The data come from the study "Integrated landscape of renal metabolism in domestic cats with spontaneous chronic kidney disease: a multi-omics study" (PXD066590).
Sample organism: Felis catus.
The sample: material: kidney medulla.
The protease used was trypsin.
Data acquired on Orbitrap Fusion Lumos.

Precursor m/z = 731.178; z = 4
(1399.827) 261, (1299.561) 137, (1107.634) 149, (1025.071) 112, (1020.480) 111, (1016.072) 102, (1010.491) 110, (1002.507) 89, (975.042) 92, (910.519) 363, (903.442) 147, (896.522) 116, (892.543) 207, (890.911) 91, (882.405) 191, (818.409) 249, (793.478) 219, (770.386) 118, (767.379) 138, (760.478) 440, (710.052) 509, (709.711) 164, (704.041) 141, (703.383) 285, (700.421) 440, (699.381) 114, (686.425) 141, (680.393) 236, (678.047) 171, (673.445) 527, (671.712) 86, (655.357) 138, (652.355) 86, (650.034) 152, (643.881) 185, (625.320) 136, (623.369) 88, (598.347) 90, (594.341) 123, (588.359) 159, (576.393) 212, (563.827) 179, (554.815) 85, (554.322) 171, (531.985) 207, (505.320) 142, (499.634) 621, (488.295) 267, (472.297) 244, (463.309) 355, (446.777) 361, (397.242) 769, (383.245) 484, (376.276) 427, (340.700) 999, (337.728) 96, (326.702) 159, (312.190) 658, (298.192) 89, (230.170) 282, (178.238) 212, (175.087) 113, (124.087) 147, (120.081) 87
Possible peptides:
* [TMT6plex]-K[TMT6plex]EGEREVIPPPEQTLSPLSK[TMT6plex] (high)
PTMs: a TMT 6/10/11-plex tag on the N-terminus, a TMT 6/10/11-plex tag on K1 and a TMT 6/10/11-plex tag on K20 | Backbone bonds with an ion: 13 of 19 | Protein: Cordon-bleu ubiquitin-like domain-containing protein (COBLL1, A0ABI7ZK83) | Residues: 1032-1051 | Precursor neutral mass: 2920.683 Da | Order not shown by the fragments: K1-E6, P11-E12
Assignments:
- 376.276: y1
- 463.309: y2
- 576.393: y3
- 673.445: y4
- 760.478: y5
- 594.341: b6++
- 643.881: b7++
- 1399.827: b8
- 700.421: b8++
- 499.634: b9+++
- 531.985: b10+++
- 910.519: b12++
- 650.034: b13+++
- 1025.071: b14++
- 1016.072: b14-H2O++
- 230.170: cleaved tag